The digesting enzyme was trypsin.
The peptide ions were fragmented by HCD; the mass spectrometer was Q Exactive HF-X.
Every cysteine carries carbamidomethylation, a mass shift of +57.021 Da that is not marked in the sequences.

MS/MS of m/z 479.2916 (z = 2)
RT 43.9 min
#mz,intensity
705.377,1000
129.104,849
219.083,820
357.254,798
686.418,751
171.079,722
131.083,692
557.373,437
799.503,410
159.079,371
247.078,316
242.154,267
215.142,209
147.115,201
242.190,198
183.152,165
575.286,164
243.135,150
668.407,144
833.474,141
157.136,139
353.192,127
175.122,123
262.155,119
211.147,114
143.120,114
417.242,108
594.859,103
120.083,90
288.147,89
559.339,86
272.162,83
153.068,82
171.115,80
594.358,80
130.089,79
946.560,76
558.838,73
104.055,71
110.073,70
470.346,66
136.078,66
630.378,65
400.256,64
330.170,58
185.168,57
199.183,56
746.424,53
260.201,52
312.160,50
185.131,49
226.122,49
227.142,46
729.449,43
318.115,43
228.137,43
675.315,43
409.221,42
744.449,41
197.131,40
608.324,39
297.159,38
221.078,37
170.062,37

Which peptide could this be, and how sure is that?
  SAIESLPIK [near certain, 99%]

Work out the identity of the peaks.
129.104 = y1-H2O+; 130.089 = y1-NH3+; 131.083 = a2+; 147.115 = y1+; 159.079 = b2+; 242.190 = y2-H2O+; 260.201 = y2+; 272.162 = b3+; 312.160 = internal-IES-H2O; 330.170 = internal-IES; 357.254 = y3+; 400.256 = y7++; 557.373 = y5+; 668.407 = y6-H2O+; 686.418 = y6+; 799.503 = y7+
Likely also present: DMAGILKPQAAYR (3+), giving 175.122 = y1+; 247.078 = b2+; 318.115 = b3+; 608.324 = y5+; 705.377 = y6+; 833.474 = y7+; 946.560 = y8+